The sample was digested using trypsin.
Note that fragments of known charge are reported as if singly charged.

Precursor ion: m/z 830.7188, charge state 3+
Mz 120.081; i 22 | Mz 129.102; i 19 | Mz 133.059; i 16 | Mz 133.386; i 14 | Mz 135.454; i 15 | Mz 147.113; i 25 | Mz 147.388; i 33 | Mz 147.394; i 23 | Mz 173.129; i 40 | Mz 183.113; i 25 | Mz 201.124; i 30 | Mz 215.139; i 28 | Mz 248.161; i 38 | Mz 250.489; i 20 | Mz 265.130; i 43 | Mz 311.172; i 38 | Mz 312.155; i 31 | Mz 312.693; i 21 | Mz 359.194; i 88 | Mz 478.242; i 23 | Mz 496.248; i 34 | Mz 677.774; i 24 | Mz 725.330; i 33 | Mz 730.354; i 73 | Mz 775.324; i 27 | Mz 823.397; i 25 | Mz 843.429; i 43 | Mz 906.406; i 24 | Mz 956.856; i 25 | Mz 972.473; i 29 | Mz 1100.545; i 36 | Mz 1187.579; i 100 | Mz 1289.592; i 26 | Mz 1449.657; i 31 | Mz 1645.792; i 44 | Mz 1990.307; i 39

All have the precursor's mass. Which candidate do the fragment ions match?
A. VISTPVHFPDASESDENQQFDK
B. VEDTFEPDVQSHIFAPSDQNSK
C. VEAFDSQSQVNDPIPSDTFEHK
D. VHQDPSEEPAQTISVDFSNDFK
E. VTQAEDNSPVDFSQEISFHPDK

Answer: E

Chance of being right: 99%
Matched peaks: [(120.081, "Imm-F"), (129.102, "y1-H2O"), (147.113, "y1"), (173.129, "a2"), (183.113, "b2-H2O"), (201.124, "b2"), (311.172, "b3-H2O"), (312.155, "b3-NH3"), (359.194, "y3"), (478.242, "y4-H2O"), (496.248, "y4"), (725.330, "y12²⁺"), (730.354, "y6"), (823.397, "y14²⁺"), (843.429, "y7"), (972.473, "y8"), (1100.545, "y9"), (1187.579, "y10"), (1449.657, "y12"), (1645.792, "y14")]